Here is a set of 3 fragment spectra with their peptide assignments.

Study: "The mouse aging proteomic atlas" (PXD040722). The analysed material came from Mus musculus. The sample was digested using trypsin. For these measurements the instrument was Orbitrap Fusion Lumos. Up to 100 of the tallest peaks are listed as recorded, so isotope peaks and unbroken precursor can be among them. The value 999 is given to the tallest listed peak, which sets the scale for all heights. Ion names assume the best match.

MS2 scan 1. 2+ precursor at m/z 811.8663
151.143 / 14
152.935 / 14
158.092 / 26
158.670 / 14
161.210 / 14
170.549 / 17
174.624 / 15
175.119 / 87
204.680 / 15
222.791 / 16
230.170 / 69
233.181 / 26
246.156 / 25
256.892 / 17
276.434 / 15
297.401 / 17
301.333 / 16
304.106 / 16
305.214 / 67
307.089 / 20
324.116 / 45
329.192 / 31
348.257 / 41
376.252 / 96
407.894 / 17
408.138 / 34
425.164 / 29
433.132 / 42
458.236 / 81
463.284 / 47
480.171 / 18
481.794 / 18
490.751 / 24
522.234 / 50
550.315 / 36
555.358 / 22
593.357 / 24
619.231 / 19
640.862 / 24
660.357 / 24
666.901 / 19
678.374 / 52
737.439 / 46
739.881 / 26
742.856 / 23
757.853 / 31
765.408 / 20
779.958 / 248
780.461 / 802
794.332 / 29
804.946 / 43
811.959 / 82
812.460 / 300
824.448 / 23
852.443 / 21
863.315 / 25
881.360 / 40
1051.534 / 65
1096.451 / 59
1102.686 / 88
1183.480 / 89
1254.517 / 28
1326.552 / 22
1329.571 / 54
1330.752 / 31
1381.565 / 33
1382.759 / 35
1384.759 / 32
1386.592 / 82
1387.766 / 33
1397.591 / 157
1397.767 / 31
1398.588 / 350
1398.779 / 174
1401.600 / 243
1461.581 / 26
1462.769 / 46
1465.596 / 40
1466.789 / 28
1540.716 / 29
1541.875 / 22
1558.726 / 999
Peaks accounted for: 175.119 y1 +R, 324.116 y2 +C[+45.9877], 425.164 y3 +T, 376.252 b1 +[+304.2071]-A, 463.284 b2 +S, 550.315 b3 +S, 678.374 b4 +Q, 765.408 b5 +S, 852.443 b6 +S, 1051.534 b9 +AGA, 158.092 y1-NH3, 307.089 y2-NH3, 408.138 y3-NH3, 794.332 y8-CH4SO, 881.360 y9-CH4SO, 1096.451 y11-CH4SO, 1183.480 y12-CH4SO, 660.357 b4-H2O, 348.257 a1, 824.448 a6, 305.214 cleaved tag
Top candidate: [+304.2071]-ASSQSSAGAM[+15.9949]TC[+45.9877]R - highly likely, 90%
From protein: Myomesin 2 (Myom2, Q14BI5); Protein positions: 57-69; Species: Mus musculus

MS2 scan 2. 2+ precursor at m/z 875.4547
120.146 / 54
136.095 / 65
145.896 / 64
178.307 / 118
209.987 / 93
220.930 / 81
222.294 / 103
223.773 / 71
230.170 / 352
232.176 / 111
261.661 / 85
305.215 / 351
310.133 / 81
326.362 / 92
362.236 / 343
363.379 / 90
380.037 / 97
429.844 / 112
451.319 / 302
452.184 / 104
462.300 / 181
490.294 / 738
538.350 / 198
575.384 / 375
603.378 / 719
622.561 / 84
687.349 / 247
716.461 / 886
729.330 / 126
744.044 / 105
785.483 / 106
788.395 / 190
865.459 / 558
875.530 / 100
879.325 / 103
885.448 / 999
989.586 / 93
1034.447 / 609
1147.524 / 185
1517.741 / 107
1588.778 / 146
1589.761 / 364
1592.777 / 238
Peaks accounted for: 451.319 y1 +K[+304.2071], 538.350 y2 +S, 687.349 y3 +C[+45.9877], 788.395 y4 +T, 885.448 y5 +P, 1034.447 y6 +C[+45.9877], 1147.524 y7 +L, 362.236 b1 +[+304.2071]-G, 490.294 b2 +Q, 603.378 b3 +L, 716.461 b4 +L, 865.459 b5 +C[+45.9877], 462.300 a2, 575.384 a3, 305.215 cleaved tag
Top candidate: [+304.2071]-GQLLC[+45.9877]PTC[+45.9877]SK[+304.2071] - highly likely, 90%
From protein: LIM and cysteine-rich domains protein 1 (Lmcd1, Q8VEE1); Protein positions: 352-361; Species: Mus musculus

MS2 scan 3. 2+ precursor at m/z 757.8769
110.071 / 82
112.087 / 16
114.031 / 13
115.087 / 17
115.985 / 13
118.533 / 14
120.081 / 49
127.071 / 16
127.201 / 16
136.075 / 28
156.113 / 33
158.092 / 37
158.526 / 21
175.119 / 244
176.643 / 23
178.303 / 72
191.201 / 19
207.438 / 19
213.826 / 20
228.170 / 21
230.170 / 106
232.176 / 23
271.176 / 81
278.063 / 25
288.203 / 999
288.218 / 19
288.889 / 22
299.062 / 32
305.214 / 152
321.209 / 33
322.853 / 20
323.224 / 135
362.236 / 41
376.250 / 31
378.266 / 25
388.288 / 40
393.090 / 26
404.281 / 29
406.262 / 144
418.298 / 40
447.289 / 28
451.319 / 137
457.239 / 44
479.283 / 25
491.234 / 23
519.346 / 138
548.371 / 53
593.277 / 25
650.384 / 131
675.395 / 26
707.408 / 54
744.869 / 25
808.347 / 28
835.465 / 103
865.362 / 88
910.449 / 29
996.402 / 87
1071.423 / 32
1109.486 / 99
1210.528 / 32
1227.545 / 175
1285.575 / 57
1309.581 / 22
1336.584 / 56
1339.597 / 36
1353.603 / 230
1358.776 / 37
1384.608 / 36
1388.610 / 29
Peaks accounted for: 175.119 y1 +R, 288.203 y2 +L, 808.347 y6, 865.362 y7 +G, 996.402 y8 +M, 1109.486 y9 +L, 406.262 b1 +[+304.2071]-T, 519.346 b2 +L, 650.384 b3 +M, 707.408 b4 +G, 835.465 b5 +Q, 1227.545 b8 +C[+45.9877]QD, 158.092 y1-NH3, 271.176 y2-NH3, 1210.528 b8-NH3, 378.266 a1, 278.063 internal QC[+45.9877], 393.090 internal C[+45.9877]QD, 112.087 Imm-R-NH3, 305.214 cleaved tag
Top candidate: [+304.2071]-TLMGQC[+45.9877]QDLR - highly likely, 90%
From protein: Rho guanine nucleotide exchange factor 6 (Arhgef6, Q8K4I3); Protein positions: 412-421; Species: Mus musculus